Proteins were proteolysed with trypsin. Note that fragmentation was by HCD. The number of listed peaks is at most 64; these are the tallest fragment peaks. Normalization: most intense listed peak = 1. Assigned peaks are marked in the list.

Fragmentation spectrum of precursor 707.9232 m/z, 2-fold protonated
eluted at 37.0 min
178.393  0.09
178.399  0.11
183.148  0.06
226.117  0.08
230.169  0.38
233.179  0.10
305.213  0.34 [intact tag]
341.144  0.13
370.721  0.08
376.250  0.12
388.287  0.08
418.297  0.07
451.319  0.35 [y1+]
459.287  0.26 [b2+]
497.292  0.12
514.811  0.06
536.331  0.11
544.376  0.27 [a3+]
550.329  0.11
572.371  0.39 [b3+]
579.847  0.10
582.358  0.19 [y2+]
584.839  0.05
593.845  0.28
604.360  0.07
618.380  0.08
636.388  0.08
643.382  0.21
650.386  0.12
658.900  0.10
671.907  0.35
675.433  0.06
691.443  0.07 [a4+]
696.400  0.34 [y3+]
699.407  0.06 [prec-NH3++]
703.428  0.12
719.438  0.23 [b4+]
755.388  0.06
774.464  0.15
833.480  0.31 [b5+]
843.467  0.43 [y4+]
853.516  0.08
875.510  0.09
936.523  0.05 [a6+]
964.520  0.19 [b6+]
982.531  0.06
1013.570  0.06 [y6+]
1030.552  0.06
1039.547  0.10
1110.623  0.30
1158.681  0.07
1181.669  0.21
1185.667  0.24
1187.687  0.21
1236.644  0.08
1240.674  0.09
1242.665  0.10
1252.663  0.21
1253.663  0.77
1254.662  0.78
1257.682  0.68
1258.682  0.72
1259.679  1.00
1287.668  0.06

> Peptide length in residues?
The peptide is 7 residues long.

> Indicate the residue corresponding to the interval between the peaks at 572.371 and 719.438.
The observed gap, 147.067, agrees with the residue mass of phenylalanine (F), 147.068.

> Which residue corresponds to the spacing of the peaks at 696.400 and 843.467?
That is a gap of 147.067, so it matches phenylalanine (F) (residue mass 147.068).

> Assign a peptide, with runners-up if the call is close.
(+304.21)-PGIFNMK(+304.21) (high, 99%)

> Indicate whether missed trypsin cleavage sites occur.
None present.

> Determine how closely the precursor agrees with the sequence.
m/z (calc) = 707.9222; error = +1.3 ppm.